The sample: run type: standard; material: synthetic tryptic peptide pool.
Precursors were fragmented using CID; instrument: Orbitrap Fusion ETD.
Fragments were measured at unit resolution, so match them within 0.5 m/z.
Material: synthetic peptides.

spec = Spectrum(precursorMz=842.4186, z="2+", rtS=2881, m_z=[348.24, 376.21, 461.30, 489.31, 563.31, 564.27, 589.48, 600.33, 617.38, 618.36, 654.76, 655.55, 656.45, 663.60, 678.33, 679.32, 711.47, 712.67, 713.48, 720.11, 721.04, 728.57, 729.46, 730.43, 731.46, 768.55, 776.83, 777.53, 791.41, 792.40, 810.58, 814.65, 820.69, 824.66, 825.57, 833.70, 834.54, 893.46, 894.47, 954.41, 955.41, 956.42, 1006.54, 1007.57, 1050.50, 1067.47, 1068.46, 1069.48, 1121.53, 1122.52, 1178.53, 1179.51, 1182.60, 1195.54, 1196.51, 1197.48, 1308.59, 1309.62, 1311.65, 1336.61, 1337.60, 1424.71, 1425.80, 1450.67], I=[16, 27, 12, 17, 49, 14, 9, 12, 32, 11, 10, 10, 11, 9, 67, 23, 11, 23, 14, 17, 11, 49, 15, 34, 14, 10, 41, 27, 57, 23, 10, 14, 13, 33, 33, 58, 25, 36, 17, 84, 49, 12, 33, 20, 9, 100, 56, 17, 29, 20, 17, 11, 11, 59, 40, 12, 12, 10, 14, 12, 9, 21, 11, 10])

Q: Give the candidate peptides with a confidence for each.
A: LDFLQLM[+31.9898]IDSQNSK 90%

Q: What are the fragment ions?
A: y3 or a3 348.24, b3 376.21, a4 461.30, b4 489.31, y5 563.31, y5 iso1 564.27, y10-H2O^2 or a5 589.48, b5-NH3 600.33, b5 617.38, b5 iso1 618.36, y11^2 654.76, y6 678.33, y6 iso1 679.32, y12^2 728.57, b6 730.43, b6 iso1 731.46, y7 791.41, y7 iso1 792.40, parent-H2O^2 833.70, b7 893.46, b7 iso1 894.47, y8 954.41, y8 iso1 955.41, b8 1006.54, b8 iso1 1007.57, y9-NH3 1050.50, y9 1067.47, y9 iso1 1068.46, b9 1121.53, b9 iso1 1122.52, y10-NH3 1178.53, y10-NH3 iso1 1179.51, y10 1195.54, y10 iso1 1196.51, y11 1308.59, y11 iso1 1309.62, b11 1336.61, b11 iso1 1337.60, b12 1450.67

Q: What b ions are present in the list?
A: b3, b4, b5, b6, b7, b8, b9, b11 and b12.

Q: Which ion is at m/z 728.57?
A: You are looking at y12^2 at m/z 728.57, which corresponds to the last 12 residues (FLQLMIDSQNSK), charge 2+.